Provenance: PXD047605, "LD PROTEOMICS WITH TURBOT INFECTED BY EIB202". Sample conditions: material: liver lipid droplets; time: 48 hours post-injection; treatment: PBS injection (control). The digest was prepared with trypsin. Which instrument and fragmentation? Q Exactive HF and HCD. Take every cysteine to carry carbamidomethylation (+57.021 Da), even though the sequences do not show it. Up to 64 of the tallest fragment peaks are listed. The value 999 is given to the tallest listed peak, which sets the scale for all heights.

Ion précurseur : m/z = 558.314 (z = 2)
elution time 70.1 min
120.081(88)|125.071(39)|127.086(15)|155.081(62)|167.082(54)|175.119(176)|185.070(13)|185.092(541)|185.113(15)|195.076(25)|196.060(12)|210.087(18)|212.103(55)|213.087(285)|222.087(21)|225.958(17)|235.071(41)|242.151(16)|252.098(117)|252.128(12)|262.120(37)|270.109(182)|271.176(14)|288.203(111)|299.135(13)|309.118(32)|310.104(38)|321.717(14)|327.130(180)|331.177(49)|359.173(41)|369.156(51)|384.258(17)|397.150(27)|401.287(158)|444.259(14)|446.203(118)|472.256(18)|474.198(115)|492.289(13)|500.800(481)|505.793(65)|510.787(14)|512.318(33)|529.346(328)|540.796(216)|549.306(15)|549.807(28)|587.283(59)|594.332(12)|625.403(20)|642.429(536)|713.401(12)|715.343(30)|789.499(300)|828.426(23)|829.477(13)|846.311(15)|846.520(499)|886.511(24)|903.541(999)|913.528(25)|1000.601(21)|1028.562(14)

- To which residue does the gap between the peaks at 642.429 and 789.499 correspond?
  The peaks are 147.070 apart, matching phenylalanine (F) with residue mass 147.068.

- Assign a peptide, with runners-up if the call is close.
  DPGGFLQLLR
Posterior probability: 99%

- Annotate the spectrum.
  - 120.081: immonium F
- 127.086: int. PG-CO
- 155.081: int. PG
- 175.119: y1+
- 185.092: a2+
- 195.076: b2-H2O+
- 212.103: int. PGG
- 213.087: b2+
- 242.151: int. LQ
- 252.098: b3-H2O+
- 262.120: int. GGF
- 270.109: b3+
- 271.176: y2-NH3+
- 288.203: y2+
- 299.135: a4+
- 309.118: b4-H2O+
- 321.717: y5++
- 327.130: b4+
- 359.173: int. PGGF
- 384.258: y3-NH3+
- 401.287: y3+
- 446.203: a5+
- 472.256: int. PGGFL
- 474.198: b5+
- 492.289: y9-NH3++
- 500.800: y9++
- 512.318: y4-NH3+
- 529.346: y4+
- 549.306: p-H2O++
- 587.283: b6+
- 625.403: y5-NH3+
- 642.429: y5+
- 715.343: b7+
- 789.499: y6+
- 828.426: b8+
- 846.520: y7+
- 886.511: y8-NH3+
- 903.541: y8+
- 1000.601: y9+

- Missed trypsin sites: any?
  No site was missed.

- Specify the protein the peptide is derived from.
  Prohibitin (phb2a, A0A2U9BI12), residues 5 to 14.

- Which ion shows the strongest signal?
  At m/z 903.541 the ion is y8+, which denotes the last 8 residues (GGFLQLLR), charge 1+.